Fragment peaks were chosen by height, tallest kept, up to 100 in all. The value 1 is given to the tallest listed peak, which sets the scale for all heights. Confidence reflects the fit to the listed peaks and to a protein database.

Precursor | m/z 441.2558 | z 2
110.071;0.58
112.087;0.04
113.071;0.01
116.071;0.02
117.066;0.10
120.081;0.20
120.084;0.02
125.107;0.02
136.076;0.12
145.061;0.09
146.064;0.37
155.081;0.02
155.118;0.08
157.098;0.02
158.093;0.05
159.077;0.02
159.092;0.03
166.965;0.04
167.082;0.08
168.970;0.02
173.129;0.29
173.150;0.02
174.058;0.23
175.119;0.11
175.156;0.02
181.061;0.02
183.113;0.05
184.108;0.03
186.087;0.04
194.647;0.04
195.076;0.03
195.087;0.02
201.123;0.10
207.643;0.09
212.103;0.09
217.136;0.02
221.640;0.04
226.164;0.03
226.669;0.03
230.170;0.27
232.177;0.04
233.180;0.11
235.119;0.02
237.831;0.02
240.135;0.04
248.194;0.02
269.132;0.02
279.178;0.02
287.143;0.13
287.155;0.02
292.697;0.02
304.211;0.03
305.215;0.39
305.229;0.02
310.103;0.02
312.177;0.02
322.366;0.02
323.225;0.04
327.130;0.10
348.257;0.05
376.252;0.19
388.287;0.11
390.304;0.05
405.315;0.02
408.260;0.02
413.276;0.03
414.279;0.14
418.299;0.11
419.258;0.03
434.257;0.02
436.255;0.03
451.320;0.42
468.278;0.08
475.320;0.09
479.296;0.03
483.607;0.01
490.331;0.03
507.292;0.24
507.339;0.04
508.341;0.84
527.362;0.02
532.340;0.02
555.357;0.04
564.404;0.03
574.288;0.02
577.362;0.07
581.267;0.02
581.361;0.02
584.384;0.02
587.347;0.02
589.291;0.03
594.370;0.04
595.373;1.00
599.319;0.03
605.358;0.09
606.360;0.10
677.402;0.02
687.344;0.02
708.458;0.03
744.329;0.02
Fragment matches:
175.119,y1 +R
595.373,y5
708.458,y6 +L
174.058,b1 +(+42.01)-M
287.143,b2 +L
158.093,y1-NH3
269.132,b2-H2O
146.064,a1
110.071,H immonium
112.087,R-NH3 immonium
Top hit: (+42.01)-MLHALVR (likely, 70%)

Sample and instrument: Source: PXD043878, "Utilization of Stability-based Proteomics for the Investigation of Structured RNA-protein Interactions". The sample was obtained from Homo sapiens. Experimental condition: strain: LNCaP; material: nuclear lysate. Digestion was done with trypsin. Spectra were acquired by HCD fragmentation; the instrument was Orbitrap Exploris 480.